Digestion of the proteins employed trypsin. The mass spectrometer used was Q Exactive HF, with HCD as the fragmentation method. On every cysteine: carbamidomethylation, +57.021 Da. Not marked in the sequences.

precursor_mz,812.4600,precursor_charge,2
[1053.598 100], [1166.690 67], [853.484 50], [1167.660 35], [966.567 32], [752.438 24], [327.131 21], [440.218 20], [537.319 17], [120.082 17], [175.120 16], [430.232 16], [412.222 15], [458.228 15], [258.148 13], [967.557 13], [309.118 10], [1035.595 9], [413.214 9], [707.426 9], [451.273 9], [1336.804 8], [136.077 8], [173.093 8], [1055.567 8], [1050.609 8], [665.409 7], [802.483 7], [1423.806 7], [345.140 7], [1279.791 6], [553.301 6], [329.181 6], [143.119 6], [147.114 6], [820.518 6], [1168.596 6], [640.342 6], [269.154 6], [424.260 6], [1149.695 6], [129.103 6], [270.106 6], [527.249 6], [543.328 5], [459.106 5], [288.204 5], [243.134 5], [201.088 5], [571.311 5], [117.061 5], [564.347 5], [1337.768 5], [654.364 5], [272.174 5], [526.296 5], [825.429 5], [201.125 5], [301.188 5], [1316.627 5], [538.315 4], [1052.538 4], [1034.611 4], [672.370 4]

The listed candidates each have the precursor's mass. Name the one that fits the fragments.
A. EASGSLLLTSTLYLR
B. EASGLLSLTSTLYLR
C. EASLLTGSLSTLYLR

Answer: B

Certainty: almost certain, 99%
Matched peaks: 175.120 is y_1; 288.204 is y_2; 451.273 is y_3; 564.347 is y_4; 665.409 is y_5; 752.438 is y_6; 853.484 is y_7; 966.567 is y_8; 1053.598 is y_9; 1166.690 is y_10; 1279.791 is y_11; 1336.804 is y_12; 1423.806 is y_13; 201.088 is b_2; 345.140 is b_4; 458.228 is b_5; 571.311 is b_6; 1035.595 is y_9-H2O; 270.106 is b_3-H2O; 327.131 is b_4-H2O; 440.218 is b_5-H2O; 553.301 is b_6-H2O; 640.342 is b_7-H2O; 173.093 is a_2; 430.232 is a_5; 201.125 is int(LS); 258.148 is int(SGL); 329.181 is int(ASGL); 136.077 is immonium Y